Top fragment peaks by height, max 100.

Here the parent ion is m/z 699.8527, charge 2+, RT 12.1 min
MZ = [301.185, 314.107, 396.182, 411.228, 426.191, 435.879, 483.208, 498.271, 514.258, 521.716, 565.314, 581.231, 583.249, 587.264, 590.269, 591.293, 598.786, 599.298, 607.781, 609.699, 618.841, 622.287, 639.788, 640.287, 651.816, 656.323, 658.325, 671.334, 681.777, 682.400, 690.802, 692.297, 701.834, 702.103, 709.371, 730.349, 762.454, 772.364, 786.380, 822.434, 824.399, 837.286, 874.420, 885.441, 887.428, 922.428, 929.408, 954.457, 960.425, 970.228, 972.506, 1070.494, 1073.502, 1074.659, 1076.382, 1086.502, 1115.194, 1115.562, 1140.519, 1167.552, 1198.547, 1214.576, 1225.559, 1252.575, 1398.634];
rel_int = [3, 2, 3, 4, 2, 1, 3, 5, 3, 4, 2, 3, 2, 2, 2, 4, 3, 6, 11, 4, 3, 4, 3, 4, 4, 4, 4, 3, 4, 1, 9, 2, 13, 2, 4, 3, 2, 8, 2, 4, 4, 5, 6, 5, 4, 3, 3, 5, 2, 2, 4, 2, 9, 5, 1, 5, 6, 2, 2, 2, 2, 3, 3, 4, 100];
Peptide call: ALQNSLDNNQGPK
Confidence in the match: 65%
Other possibilities: none
Measured neutral mass: 1397.691 Da
Matched peaks: y_3 (301.185), b_5 (514.258), y_11-H2O++ (598.786), y_11++ (607.781), y_7 (772.364), y_8 (885.441), y_9-H2O (954.457), y_10 (1086.502), y_11 (1214.576), b_12 (1252.575)

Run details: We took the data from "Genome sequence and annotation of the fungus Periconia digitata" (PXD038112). This one is from Periconia digitata. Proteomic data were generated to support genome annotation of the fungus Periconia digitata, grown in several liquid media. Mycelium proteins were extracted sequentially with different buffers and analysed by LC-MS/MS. Sample conditions: strain: Y3 (CNCM I-4278); material: mycelium. Proteins were subjected to digestion with trypsin. Source instrument: timsTOF Pro.